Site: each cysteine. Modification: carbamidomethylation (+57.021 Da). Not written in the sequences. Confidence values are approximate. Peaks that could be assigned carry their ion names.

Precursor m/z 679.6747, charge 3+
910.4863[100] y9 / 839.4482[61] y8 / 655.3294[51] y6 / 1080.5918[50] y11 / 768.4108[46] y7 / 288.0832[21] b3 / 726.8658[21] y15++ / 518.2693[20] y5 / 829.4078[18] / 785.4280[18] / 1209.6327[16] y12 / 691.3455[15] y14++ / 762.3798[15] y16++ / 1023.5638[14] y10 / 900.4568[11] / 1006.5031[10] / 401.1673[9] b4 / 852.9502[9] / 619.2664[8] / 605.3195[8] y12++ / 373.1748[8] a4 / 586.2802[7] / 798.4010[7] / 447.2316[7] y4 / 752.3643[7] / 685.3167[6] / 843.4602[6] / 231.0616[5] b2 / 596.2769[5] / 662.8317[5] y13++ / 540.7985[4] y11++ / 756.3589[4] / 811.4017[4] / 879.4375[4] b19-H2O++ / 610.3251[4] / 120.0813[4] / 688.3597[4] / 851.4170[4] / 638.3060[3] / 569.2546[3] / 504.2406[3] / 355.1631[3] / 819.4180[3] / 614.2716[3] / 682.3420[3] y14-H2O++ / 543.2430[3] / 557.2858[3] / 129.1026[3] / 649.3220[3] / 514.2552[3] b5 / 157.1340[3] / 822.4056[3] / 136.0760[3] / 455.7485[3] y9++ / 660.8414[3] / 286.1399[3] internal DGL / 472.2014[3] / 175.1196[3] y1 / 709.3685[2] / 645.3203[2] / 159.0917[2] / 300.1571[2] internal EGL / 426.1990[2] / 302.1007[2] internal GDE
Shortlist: {"DDGLLAAGDEGLAALHAANSR": "99%"}
Precursor mass error: +4.9 ppm
Backbone bonds with an ion: 17 of 20
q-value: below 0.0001
Protein's organism: Toxoplasma gondii

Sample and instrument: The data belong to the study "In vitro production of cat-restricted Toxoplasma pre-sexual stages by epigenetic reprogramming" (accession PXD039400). The study covers Homo sapiens and Toxoplasma gondii RH. Recorded for this sample: strain: RH AP2XII-1 mAID / AP2XI-2 mAID; material: infected human foreskin fibroblast cells; genotype: AP2XII-1 and AP2XI-2 conditional double knockdown (auxin-inducible degron); treatment: indole-3-acetic acid (AP2 depletion); time: 48 h; medium: DMEM with 10% fetal bovine serum. Cleavage enzyme: trypsin. The spectra were recorded on Q Exactive HF.